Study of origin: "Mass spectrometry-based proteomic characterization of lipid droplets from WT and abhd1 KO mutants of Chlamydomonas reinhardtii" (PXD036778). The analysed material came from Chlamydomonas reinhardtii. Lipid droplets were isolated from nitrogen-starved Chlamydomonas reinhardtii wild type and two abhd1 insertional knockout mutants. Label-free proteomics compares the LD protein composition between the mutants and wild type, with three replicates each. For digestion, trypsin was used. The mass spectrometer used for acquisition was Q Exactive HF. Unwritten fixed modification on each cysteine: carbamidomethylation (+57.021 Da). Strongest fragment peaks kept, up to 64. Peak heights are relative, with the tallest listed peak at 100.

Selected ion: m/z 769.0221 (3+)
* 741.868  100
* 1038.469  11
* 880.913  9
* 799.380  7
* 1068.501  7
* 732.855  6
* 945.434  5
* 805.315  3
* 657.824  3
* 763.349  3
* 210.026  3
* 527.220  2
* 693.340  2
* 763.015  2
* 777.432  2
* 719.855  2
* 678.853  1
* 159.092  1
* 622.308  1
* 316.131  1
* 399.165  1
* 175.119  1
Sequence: QTWEYDPAAGTPEQRAEAER
Confidence: fairly confident, 90%
Theoretical neutral mass: 2304.0407 Da | Precursor mass error: +1.6 ppm | Matched intensity: 96% | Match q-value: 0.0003 | Protein: Terpene cyclase/mutase family member (CHLRE_01g011100v5, A0A2K3E5J2) | Position in protein: 25-44 | Organism: Chlamydomonas reinhardtii | Observed mass: 2304.044 Da | Order not fixed by the main ion series: Q1-T2, G10-E19
Fragment ions:
* 741.868  100 y14++
* 1038.469  11 y18++
* 880.913  9 y16++
* 799.380  7 y15++
* 1068.501  7 y9-NH3
* 732.855  6 y14-H2O++
* 945.434  5 y17++
* 805.315  3 b6-H2O
* 657.824  3 y12++
* 763.349  3 p-NH3+++
* 210.026  3 unknown
* 527.220  2 b4-H2O
* 693.340  2 y13++
* 763.015  2 p-H2O+++
* 777.432  2 unknown
* 719.855  2 unknown
* 678.853  1 unknown
* 159.092  1 immonium W
* 622.308  1 y11++
* 316.131  1 internal WE
* 399.165  1 b3-NH3
* 175.119  1 y1